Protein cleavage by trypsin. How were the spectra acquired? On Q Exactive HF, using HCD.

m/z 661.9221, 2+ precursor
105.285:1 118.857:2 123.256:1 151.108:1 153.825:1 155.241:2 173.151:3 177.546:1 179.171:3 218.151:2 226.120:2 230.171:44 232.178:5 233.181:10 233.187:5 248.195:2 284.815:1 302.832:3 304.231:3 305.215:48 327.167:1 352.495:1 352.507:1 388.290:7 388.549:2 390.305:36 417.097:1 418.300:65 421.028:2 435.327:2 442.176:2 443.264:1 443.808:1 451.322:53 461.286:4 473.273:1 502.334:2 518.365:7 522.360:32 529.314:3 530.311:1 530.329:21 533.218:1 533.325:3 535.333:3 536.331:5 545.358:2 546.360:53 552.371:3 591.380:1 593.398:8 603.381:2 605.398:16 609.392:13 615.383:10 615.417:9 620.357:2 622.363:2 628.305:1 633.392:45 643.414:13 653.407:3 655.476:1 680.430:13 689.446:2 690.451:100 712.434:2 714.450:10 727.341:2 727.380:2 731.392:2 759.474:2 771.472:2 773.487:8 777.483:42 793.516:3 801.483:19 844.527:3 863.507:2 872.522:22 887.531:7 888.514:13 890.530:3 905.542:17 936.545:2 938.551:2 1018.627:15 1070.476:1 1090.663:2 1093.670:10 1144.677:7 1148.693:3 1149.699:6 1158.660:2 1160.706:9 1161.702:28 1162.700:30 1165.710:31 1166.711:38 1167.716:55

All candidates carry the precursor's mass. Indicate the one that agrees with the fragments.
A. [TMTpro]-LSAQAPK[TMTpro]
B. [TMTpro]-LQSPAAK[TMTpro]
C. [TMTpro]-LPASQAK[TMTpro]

(B)

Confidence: 99%
Fragment ions:
y4: 690.45
b1: 418.30
b2: 546.36
y1: 451.32
cleaved tag: 305.22
b3: 633.39
y5: 777.48
a1: 390.31
y2: 522.36
b6: 872.52
b5: 801.48
y6: 905.54
a3: 605.40
y6-NH3: 888.51
b3-H2O: 615.38
a5: 773.49
y3: 593.40
y6-H2O: 887.53
a2: 518.37
a6: 844.53
parent-NH3²⁺: 653.41
y5-H2O: 759.47
b4-H2O: 712.43
int(SPAA): 327.17